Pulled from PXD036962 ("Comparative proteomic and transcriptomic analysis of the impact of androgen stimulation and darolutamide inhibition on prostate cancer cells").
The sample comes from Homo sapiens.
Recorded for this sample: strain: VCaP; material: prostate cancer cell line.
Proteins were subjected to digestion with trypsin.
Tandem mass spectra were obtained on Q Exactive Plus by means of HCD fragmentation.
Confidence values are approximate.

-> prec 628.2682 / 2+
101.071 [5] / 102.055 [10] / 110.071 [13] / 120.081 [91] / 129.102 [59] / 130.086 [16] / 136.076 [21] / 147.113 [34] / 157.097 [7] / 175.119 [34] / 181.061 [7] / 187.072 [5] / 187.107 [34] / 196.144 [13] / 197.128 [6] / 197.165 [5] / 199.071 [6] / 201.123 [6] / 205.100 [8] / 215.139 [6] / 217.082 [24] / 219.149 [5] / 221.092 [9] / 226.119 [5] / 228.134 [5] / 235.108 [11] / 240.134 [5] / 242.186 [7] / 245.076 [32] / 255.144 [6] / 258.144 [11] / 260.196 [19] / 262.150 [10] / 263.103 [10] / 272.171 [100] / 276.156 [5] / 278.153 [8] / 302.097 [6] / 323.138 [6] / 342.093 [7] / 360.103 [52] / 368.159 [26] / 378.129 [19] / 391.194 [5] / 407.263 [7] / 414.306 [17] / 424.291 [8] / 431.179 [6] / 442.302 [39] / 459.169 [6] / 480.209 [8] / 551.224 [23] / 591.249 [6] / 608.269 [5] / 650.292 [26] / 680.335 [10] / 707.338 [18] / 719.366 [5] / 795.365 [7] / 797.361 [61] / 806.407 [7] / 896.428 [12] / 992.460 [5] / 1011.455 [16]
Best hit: DEDVFVC(cam)ESR
Confidence: very strong, 99%
Chemical formula: C51H78N14O21S
Backbone bonds with an ion: 8 of 9
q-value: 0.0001
Order not fixed by the main ion series: D1-E2
Peak identities: {"120.081": "imm. F", "797.361": "y(6)", "360.103": "b(3)", "175.119": "y(1)", "245.076": "b(2)", "650.292": "y(5)", "217.082": "a(2)", "551.224": "y(4)", "1011.455": "y(8)", "896.428": "y(7)", "102.055": "imm. E", "262.150": "y(2)", "342.093": "b(3)-H2O", "459.169": "b(4)", "431.179": "a(4)", "391.194": "y(3)"}
Probably mixed in: FDDAVVQSDMK (2+), giving y(1) 147.113, b(2) 263.103, y(2) 278.153, b(3) 378.129, y(4) 480.209, y(5) 608.269, y(6) 707.338, y(7) 806.407